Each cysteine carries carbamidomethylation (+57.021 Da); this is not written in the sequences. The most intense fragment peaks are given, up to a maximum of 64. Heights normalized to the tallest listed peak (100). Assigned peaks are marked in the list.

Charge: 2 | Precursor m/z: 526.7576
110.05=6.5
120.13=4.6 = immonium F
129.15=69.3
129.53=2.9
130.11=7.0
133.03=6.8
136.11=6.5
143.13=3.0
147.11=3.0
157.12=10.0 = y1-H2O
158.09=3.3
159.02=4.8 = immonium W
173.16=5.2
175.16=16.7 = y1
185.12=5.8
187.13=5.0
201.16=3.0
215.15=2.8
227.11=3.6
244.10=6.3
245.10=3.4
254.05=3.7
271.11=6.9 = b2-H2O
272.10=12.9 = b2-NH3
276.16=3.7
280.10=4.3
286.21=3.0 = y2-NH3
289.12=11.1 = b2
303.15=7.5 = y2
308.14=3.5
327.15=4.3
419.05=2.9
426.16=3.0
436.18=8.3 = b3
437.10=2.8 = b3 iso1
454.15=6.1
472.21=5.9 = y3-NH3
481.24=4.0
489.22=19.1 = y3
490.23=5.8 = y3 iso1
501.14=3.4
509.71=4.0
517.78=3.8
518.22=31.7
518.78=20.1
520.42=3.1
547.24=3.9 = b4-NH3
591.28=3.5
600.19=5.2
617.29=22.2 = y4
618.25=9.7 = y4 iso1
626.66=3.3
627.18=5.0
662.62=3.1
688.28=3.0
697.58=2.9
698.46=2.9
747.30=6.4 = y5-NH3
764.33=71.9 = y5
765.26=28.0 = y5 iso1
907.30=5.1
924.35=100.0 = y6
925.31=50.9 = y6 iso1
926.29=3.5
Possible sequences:
1) KCFQWQR [99%]
Modified residues: only the fixed ones | Theoretical neutral mass: 1051.5022 Da | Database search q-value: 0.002 | Organism: Homo sapiens | Observed mass: 1051.501 Da | Cleavage: one end was not made by the enzyme

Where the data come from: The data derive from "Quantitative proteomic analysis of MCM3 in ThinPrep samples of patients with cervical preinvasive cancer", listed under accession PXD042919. The sample originates from Homo sapiens. Sample conditions: material: cervical cytology cells (ThinPrep liquid-based sample); method: Orbitrap Fusion Lumos, DDA. Digestion was done with trypsin. Fragment masses are of low resolution, good to about 0.5 m/z.